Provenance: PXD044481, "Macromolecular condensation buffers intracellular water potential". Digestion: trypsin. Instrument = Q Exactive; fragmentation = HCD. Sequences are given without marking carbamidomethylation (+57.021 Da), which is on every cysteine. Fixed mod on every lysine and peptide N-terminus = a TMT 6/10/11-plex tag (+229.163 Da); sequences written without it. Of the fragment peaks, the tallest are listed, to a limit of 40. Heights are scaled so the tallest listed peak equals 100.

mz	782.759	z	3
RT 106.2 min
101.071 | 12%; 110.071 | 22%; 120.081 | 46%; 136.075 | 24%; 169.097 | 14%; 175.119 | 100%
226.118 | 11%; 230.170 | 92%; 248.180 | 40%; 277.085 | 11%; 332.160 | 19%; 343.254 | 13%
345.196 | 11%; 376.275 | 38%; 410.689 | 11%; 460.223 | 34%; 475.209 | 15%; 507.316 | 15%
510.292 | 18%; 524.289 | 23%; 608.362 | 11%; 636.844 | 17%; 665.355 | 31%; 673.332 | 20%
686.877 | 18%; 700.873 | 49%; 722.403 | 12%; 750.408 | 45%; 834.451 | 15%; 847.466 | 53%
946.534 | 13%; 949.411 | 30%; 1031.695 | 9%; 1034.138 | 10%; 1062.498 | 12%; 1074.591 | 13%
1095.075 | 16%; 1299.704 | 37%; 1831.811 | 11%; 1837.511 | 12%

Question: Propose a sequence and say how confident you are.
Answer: DDEKTPQGAVPAYLLDR (98%)

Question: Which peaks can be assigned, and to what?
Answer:
  175.119 y1
  230.170 cleaved tag
  847.466 y7
  700.873 b9++
  750.408 y6
  1299.704 y12
  460.223 b2
  665.355 b8++
  136.075 imm(Y)
  524.289 b5++
  332.160 int PAY
  636.844 b7++
  834.451 b12++
  169.097 int PA
  1074.591 y10
  101.071 imm(Q)
  226.118 int PQ
  345.196 b1

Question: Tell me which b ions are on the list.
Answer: b1, b2, b5, b7, b8, b9 and b12.

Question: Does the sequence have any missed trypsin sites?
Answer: Yes; the enzyme missed 1, after K4.

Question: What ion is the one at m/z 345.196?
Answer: Ion b1 is the peak at m/z 345.196: the first residue (D), charge 1+.